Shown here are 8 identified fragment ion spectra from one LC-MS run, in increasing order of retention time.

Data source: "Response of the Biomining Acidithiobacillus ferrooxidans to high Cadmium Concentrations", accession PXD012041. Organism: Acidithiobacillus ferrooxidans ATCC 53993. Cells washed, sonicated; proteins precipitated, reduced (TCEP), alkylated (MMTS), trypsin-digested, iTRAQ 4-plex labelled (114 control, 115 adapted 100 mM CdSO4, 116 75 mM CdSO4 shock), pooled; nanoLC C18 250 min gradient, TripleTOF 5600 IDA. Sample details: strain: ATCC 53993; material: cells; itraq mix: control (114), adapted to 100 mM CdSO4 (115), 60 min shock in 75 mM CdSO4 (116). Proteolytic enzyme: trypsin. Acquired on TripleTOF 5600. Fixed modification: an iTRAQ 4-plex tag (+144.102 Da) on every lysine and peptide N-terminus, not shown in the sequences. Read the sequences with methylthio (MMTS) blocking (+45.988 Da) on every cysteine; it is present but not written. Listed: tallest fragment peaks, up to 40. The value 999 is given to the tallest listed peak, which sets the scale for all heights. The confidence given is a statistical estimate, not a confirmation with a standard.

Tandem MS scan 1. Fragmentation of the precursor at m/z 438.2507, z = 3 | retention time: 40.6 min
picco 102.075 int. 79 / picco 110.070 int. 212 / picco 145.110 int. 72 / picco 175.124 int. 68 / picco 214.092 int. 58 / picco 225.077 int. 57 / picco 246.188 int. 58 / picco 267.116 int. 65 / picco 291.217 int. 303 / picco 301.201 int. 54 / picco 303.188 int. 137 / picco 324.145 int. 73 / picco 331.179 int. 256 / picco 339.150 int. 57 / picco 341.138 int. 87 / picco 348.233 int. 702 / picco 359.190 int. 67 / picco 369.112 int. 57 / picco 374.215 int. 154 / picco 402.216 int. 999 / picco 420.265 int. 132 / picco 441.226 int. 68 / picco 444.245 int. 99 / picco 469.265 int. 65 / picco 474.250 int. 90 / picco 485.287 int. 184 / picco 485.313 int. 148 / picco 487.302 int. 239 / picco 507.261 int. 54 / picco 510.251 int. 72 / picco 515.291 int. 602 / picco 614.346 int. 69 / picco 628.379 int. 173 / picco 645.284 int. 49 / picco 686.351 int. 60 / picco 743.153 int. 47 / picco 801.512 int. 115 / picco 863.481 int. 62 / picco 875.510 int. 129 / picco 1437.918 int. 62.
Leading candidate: GEALLAEHGK (0.99)
Mass error: -6.7 ppm | Cleavages seen: 8 of 9 | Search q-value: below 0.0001 | Source protein: Uncharacterized protein (DN052_08180, A0A2W1K453) | Protein's organism: Acidithiobacillus ferrooxidans
Annotated peaks: 402.216 is b3; 348.233 is y2; 515.291 is b4; 291.217 is y1; 331.179 is b2; 487.302 is a4; 110.070 is H immonium; 485.287 is y3; 628.379 is b5; 374.215 is a3; 474.250 is b8-H2O^2; 145.110 is intact tag; 614.346 is y4

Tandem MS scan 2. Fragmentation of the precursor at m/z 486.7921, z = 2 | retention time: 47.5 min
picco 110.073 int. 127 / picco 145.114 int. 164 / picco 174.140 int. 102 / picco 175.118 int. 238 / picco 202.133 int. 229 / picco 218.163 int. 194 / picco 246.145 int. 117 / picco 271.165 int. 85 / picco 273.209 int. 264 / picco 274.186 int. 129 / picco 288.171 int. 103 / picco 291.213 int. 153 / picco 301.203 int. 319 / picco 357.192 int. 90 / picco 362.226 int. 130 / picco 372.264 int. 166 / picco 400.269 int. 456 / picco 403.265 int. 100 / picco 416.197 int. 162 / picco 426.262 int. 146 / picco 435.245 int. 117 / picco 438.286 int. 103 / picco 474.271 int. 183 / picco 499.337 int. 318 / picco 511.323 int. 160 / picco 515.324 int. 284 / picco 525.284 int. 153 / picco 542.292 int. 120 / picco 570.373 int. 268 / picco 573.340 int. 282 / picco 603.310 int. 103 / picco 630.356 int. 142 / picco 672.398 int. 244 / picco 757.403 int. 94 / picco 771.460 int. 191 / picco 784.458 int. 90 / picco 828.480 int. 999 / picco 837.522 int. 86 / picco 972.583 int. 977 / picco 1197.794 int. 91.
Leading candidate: GVVVAVER (0.99)
Mass error: -19.4 ppm | Cleavages seen: 6 of 7 | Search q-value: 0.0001 | Source protein: Phosphoribosylamine--glycine ligase (purD, A0A2W1KCP5) | Protein's organism: Acidithiobacillus ferrooxidans
Annotated peaks: 400.269 is b3; 301.203 is b2; 499.337 is b4; 573.340 is y5; 570.373 is b5; 273.209 is a2; 672.398 is y6; 175.118 is y1; 202.133 is b1; 771.460 is y7; 474.271 is y4

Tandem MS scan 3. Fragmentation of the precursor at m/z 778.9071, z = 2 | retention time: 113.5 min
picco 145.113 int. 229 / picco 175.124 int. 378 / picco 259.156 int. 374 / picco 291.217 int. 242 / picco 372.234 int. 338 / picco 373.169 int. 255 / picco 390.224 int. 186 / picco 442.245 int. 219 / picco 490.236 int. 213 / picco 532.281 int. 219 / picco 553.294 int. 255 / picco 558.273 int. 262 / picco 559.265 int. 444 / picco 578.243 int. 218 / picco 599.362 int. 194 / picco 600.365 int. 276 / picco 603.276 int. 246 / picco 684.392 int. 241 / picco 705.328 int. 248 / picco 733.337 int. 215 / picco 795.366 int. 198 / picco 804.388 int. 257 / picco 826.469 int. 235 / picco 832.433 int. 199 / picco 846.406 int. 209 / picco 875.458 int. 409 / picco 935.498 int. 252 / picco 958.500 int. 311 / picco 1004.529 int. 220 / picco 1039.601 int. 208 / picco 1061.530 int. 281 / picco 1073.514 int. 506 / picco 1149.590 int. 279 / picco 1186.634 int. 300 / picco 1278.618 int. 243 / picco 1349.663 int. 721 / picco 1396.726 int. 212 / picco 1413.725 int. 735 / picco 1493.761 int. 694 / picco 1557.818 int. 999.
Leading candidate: NLLNLLENGQER (0.90)
Mass error: -28.5 ppm | Cleavages seen: 4 of 11 | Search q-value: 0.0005 | Source protein: Glutamate racemase (murI, B7J935) | Protein's organism: Acidithiobacillus ferrooxidans
Annotated peaks: 259.156 is b1; 372.234 is b2; 958.500 is y8; 603.276 is y5; 599.362 is b4

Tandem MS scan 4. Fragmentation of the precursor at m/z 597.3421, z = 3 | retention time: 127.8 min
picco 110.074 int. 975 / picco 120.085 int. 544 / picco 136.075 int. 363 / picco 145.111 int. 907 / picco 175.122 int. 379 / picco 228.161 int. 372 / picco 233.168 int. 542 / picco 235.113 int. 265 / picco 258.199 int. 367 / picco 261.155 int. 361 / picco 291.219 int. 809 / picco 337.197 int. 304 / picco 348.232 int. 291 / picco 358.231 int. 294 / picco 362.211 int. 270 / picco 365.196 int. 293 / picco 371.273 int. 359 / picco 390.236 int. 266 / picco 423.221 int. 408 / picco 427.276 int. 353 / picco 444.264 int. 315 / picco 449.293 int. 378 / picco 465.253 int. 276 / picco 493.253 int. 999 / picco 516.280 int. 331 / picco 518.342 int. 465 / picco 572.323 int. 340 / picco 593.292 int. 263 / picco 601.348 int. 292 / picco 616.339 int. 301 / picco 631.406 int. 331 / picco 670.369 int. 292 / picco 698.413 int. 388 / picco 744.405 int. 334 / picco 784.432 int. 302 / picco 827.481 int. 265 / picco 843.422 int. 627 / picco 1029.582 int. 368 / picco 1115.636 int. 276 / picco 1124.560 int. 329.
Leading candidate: ILFLEADEGTLLRR (0.90)
Mass error: -9.8 ppm | Cleavages seen: 4 of 13 | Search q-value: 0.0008 | Source protein: Nucleotide-binding protein Lferr_2629 (Lferr_2629, B5EQC6) | Protein's organism: Acidithiobacillus ferrooxidans
Annotated peaks: 145.111 is intact tag; 518.342 is b3; 175.122 is y1; 371.273 is b2; 427.276 is y3-NH3; 358.231 is y6^2; 827.481 is y7-NH3

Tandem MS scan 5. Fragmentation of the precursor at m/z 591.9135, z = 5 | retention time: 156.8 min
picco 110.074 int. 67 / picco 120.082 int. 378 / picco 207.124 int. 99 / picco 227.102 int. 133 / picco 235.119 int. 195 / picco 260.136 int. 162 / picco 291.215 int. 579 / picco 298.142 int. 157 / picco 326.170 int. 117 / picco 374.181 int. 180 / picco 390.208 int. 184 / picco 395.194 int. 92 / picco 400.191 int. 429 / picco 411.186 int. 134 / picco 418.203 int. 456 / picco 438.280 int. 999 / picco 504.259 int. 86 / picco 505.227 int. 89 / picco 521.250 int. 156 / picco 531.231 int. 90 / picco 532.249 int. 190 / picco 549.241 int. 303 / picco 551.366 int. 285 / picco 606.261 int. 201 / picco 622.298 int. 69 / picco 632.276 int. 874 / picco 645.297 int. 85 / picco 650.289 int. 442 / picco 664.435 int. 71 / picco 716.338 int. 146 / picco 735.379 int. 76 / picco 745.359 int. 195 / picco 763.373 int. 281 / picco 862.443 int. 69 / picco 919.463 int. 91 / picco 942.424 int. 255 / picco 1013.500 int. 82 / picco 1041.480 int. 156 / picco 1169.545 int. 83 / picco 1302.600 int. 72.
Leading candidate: DGTMTLVGAPAEPHPSPEVFNLIFK (0.90)
Mass error: -4.9 ppm | Cleavages seen: 10 of 24 | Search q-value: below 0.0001
Annotated peaks: 438.280 is y2; 632.276 is b5-H2O; 291.215 is y1; 418.203 is b3; 650.289 is b5; 400.191 is b3-H2O; 120.082 is F immonium; 549.241 is b4; 551.366 is y3; 763.373 is b6; 235.119 is int PH; 745.359 is b6-H2O; 532.249 is int PAEPH; 390.208 is a3; 260.136 is b1; 521.250 is a4; 411.186 is int PSPE; 227.102 is int EP; 326.170 is int PEV; 207.124 is int PH-CO; 919.463 is b8; 531.231 is b4-H2O; 645.297 is int PHPSPE; 735.379 is a6; 622.298 is a5; 862.443 is b7

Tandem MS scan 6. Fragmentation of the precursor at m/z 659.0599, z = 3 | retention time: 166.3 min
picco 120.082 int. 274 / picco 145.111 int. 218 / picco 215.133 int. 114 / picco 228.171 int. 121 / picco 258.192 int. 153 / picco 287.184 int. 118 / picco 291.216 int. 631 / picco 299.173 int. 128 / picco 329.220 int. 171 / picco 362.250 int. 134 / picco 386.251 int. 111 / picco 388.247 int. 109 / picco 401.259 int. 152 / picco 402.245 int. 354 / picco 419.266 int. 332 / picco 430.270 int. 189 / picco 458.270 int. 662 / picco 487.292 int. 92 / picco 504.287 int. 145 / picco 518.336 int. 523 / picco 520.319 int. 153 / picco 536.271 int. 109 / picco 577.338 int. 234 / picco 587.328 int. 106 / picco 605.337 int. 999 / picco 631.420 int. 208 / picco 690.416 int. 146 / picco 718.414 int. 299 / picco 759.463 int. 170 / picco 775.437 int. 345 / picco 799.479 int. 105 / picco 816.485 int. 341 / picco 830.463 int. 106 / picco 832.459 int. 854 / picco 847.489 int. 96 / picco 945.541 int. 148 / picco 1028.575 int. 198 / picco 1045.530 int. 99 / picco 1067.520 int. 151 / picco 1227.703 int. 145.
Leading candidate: IAEFLGGITLGQLVQK (0.99)
Mass error: -9.0 ppm | Cleavages seen: 12 of 15 | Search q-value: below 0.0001 | Source protein: Rrf2 family transcriptional regulator (DN052_04300, A0A2W1K5N0) | Protein's organism: Acidithiobacillus ferrooxidans
Annotated peaks: 605.337 is b4; 832.459 is b7; 458.270 is b3; 291.216 is y1; 518.336 is y3; 402.245 is y2-NH3; 775.437 is b6; 816.485 is y6; 419.266 is y2; 718.414 is b5; 120.082 is F immonium; 577.338 is a4; 631.420 is y4; 1028.575 is b9-H2O; 430.270 is a3; 759.463 is y13^2; 258.192 is b1; 401.259 is y2-H2O; 945.541 is b8; 587.328 is b4-H2O; 799.479 is y6-NH3

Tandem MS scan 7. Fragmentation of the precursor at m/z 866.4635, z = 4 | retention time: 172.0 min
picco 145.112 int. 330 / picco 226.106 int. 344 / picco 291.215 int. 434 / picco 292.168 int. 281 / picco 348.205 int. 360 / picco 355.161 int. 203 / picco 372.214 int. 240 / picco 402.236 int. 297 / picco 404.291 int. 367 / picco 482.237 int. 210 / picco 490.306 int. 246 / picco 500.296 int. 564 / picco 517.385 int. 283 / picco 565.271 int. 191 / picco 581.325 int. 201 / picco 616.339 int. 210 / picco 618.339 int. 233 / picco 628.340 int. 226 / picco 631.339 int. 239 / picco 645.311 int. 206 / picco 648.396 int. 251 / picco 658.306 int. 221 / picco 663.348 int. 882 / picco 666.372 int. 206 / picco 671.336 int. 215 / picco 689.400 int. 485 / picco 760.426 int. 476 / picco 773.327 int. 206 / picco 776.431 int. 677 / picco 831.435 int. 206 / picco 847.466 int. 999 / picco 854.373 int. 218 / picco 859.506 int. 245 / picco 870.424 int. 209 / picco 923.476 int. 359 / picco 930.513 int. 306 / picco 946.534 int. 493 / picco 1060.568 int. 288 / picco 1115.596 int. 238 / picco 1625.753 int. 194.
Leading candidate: NLQYLAVNMTGPQSLAIEMENAAVAAQAQK (0.90)
Mass error: +10.3 ppm | Cleavages seen: 12 of 29 | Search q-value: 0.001 | Source protein: Protein translocase subunit SecD (secD, A0A2W1KC66) | Protein's organism: Acidithiobacillus ferrooxidans
Annotated peaks: 847.466 is b6; 663.348 is b4; 776.431 is b5; 500.296 is b3; 946.534 is b7; 689.400 is y5; 760.426 is y6; 291.215 is y1; 402.236 is y2-NH3; 1060.568 is b8; 490.306 is y3; 859.506 is y7; 372.214 is y6-NH3^2; 1115.596 is y10

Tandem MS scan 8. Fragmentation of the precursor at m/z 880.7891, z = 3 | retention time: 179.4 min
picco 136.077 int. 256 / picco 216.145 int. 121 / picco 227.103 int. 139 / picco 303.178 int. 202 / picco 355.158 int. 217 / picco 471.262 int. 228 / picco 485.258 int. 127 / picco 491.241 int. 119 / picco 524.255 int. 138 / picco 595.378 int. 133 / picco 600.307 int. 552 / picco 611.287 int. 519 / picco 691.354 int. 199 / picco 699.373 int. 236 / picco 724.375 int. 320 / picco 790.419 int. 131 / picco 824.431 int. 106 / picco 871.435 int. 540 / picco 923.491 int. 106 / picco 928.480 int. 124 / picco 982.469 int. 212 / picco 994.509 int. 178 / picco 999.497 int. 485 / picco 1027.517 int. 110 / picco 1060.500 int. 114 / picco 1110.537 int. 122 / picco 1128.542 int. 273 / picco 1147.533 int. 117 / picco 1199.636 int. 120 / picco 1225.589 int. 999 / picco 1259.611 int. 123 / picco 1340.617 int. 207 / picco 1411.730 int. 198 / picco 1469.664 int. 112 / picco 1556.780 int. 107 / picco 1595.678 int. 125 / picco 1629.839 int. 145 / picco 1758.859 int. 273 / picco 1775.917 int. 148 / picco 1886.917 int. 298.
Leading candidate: GTSLMGVFGVGYQYLVNDHLGLR (0.90)
Mass error: -7.5 ppm | Cleavages seen: 8 of 22 | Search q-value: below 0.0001 | Source protein: Flagellar motor protein MotB (DN052_05615, A0A2W1K696) | Protein's organism: Acidithiobacillus ferrooxidans
Annotated peaks: 136.077 is Y immonium; 303.178 is b2; 691.354 is b6; 994.509 is b9; 1629.839 is y14-NH3; 595.378 is y5; 790.419 is b7; 1199.636 is y10; 923.491 is y8; 824.431 is y7
Another precursor seems to contribute: ASPAEVTQVIRDMSEQYEDPEQFISWYR, charge 4, m/z 880.42; its peaks: 471.262 is b4; 524.255 is y3; 600.307 is b5; 611.287 is y4; 699.373 is b6; 724.375 is y5; 871.435 is y6; 928.480 is b8; 999.497 is y7; 1128.542 is y8; 1225.589 is y9; 1340.617 is y10; 1469.664 is y11; 1758.859 is b15; 1886.917 is b16